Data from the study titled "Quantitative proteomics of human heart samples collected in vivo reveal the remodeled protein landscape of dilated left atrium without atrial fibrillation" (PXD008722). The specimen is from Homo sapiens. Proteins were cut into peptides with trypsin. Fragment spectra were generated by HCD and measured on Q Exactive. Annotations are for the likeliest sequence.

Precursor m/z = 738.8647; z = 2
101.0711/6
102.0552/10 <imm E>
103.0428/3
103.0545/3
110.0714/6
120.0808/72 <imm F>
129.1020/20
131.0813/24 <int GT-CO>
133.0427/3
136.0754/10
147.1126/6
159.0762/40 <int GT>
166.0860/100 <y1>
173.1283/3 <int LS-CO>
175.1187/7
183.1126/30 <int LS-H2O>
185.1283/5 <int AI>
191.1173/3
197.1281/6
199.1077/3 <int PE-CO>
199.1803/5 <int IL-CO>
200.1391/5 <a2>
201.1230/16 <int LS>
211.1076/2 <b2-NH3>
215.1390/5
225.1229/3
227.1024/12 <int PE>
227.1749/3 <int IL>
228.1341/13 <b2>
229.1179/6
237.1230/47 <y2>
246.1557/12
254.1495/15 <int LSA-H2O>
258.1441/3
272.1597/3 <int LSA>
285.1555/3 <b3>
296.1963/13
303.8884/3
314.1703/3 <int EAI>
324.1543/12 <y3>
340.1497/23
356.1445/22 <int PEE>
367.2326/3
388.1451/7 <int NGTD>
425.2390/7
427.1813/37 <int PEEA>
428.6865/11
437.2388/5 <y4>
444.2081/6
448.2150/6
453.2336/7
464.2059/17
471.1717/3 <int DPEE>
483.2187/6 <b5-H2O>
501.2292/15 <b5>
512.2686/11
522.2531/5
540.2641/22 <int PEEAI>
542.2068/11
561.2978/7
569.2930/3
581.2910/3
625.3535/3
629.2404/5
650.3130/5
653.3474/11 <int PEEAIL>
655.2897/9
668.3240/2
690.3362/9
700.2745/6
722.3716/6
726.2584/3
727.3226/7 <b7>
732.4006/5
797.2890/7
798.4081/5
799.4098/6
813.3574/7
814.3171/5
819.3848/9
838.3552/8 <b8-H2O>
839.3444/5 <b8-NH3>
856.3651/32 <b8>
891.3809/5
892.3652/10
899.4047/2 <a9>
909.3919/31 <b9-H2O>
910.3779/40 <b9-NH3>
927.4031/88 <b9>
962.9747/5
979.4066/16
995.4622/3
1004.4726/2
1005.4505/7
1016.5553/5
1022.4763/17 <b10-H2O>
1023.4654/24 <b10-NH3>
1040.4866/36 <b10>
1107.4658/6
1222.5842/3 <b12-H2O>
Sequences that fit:
1. LNGTDPEEAILSAF (confidence 0.99)
Mods: none
Monoisotopic mass: 1475.7144 Da
Error: +0.3 ppm
Intensity explained: 69%
Protein match: Myosin regulatory light chain 2, atrial isoform (MYL7, Q01449)
Residues: 98-111
Protein's organism: Homo sapiens